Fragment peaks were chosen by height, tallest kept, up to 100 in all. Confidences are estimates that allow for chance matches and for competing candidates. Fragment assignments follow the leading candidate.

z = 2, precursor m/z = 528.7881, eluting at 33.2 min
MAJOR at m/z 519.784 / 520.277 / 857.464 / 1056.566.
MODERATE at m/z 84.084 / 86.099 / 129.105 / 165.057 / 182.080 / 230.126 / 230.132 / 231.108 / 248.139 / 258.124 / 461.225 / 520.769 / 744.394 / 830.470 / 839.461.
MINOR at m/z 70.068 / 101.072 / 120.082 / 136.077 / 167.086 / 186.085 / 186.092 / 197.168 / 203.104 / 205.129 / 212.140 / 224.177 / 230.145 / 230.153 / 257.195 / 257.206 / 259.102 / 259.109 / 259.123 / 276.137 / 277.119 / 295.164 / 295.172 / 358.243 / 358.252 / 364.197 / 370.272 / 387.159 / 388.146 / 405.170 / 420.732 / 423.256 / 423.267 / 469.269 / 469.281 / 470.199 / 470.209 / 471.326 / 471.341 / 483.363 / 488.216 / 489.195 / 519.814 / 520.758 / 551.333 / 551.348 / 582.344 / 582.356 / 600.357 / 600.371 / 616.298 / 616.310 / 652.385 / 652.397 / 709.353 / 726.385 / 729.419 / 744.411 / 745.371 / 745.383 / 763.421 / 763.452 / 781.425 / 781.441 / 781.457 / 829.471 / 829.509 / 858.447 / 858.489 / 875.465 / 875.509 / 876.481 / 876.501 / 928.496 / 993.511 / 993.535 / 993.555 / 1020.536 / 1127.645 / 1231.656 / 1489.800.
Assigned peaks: 86.099 -> immonium L/I | 101.072 -> a1 | 120.082 -> immonium F | 136.077 -> immonium Y | 182.080 -> y1 | 248.139 -> a2 | 257.195 -> int. KK | 258.124 -> b2-H2O | 259.109 -> b2-NH3 | 276.137 -> b2 | 295.164 -> y2 | 358.243 -> int. TKK | 387.159 -> b3-H2O | 388.146 -> b3-NH3 | 405.170 -> b3 | 423.256 -> y3 | 471.326 -> int. TKKL | 488.216 -> b4-H2O | 489.195 -> b4-NH3 | 519.784 -> precursor-H2O²⁺ | 520.277 -> precursor-NH3²⁺ | 551.348 -> y4 | 616.310 -> b5-H2O | 652.397 -> y5 | 744.411 -> b6-H2O | 745.383 -> b6-NH3 | 763.421 -> y6-H2O | 781.441 -> y6 | 858.489 -> b7-NH3 | 875.509 -> b7 | 928.496 -> y7 | 1056.566 -> precursor
Peptide call: QFETKKLY
Match probability: 99%
Formula: C50H77N11O14
Precursor error: -3.3 ppm
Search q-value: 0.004
Protein match: Selenoprotein F (SELENOF, O60613)
Position in protein: 79-86
Observed mass: 1055.562 Da

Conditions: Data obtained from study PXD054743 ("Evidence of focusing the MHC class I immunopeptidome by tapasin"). The sample was obtained from Homo sapiens. The peptides were measured without protease digestion. Instrument of acquisition: TripleTOF 5600.